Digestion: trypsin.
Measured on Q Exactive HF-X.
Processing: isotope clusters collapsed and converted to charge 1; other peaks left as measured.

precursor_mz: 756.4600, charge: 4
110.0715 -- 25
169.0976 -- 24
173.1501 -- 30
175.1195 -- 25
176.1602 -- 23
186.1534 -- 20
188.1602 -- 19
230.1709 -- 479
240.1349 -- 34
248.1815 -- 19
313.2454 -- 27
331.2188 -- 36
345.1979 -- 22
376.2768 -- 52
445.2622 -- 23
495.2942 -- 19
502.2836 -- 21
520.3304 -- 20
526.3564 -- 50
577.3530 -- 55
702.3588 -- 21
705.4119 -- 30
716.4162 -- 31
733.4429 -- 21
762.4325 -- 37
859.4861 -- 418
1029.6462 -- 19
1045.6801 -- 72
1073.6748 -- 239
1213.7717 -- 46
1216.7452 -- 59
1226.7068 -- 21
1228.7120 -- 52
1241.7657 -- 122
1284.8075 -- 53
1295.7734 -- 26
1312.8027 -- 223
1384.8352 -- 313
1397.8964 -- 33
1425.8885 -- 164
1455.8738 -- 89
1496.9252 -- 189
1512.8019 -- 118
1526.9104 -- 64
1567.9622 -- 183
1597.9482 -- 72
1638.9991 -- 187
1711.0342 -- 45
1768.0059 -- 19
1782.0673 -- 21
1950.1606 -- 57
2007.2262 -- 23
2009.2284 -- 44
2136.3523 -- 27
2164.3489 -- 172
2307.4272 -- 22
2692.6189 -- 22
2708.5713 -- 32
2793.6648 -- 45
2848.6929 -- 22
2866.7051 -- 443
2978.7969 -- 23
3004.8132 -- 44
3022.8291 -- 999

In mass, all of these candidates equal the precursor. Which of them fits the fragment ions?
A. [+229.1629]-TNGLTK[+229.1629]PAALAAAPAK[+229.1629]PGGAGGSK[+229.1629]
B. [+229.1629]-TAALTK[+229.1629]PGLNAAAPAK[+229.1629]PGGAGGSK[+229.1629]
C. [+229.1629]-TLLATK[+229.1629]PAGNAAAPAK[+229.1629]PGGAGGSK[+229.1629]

A, which is [+229.1629]-TNGLTK[+229.1629]PAALAAAPAK[+229.1629]PGGAGGSK[+229.1629]. Per candidate, the matched b and y ions number 28 for A, 18 for B and 18 for C.

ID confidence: 99%
Fragment annotation: 169.0976: int PA | 230.1709: intact tag | 240.1349: int PAA | 331.2188: b1 | 376.2768: y1 | 445.2622: b2 | 495.2942: int PAALAA | 502.2836: b3 | 520.3304: y3 | 526.3564: int K[+229.1629]PA | 577.3530: y4 | 705.4119: y6 | 716.4162: b5 | 762.4325: y7 | 859.4861: y8 | 1045.6801: a6 | 1073.6748: b6 | 1213.7717: a8 | 1216.7452: y9 | 1241.7657: b8 | 1284.8075: a9 | 1295.7734: b9-NH3 | 1312.8027: b9 | 1384.8352: y11 | 1397.8964: a10 | 1425.8885: b10 | 1455.8738: y12 | 1496.9252: b11 | 1526.9104: y13 | 1567.9622: b12 | 1597.9482: y14 | 1638.9991: b13 | 1711.0342: y15 | 1782.0673: y16 | 1950.1606: y18 | 2136.3523: a16 | 2164.3489: b16 | 2307.4272: y19 | 2692.6189: y23 | 3022.8291: precursor